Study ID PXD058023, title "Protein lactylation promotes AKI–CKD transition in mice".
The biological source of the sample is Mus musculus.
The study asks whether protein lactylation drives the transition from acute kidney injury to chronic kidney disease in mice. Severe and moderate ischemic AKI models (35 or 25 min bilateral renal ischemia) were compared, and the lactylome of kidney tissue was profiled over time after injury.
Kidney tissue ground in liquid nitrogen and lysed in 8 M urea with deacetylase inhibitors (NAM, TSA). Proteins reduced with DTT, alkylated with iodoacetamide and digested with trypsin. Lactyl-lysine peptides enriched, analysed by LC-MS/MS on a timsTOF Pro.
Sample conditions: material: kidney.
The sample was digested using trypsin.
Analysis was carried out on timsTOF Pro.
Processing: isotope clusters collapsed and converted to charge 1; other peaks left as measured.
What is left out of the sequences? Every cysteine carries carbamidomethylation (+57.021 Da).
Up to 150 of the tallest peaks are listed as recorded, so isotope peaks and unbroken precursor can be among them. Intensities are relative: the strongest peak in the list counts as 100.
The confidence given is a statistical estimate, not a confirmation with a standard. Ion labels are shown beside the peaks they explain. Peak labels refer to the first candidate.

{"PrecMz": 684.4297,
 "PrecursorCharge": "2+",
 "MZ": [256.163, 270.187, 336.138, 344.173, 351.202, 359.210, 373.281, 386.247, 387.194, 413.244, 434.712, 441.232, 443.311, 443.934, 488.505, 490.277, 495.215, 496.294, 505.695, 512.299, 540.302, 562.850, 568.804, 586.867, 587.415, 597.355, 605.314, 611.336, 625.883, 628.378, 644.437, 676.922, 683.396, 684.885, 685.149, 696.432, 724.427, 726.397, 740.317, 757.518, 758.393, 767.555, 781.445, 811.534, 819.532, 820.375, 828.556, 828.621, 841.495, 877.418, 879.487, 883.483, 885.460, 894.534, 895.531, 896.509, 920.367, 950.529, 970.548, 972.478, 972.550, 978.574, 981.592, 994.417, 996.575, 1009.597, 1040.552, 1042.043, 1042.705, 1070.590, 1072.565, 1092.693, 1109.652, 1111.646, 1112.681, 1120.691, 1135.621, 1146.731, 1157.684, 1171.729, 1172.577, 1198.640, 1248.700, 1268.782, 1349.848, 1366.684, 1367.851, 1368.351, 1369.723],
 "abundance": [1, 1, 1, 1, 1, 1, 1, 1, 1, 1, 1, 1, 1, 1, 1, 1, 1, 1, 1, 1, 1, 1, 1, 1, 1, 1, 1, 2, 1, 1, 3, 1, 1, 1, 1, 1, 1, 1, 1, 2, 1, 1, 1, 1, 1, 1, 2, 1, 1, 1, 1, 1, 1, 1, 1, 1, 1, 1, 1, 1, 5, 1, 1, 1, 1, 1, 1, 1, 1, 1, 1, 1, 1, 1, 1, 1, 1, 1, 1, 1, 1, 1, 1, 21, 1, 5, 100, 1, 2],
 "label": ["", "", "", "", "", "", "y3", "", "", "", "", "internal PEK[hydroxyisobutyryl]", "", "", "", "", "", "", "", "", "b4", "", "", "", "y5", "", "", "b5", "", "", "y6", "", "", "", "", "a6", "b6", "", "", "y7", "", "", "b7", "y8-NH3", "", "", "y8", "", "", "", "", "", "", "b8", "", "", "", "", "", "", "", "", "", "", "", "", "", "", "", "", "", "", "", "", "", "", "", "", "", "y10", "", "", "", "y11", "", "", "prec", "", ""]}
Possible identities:
1) VPEK[hydroxyisobutyryl]ALGITLIK [fairly confident]
Modified residues: hydroxyisobutyrylation on K4; Theoretical neutral mass: 1366.8436 Da; Mass error: +0.9 ppm; Intensity explained: 76%; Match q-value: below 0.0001; Protein match: Glycerol-3-phosphate dehydrogenase 1-like protein (Gpd1l, Q3ULJ0); Protein positions: 111-122; Order taken from the database: E3-K4, L10-K12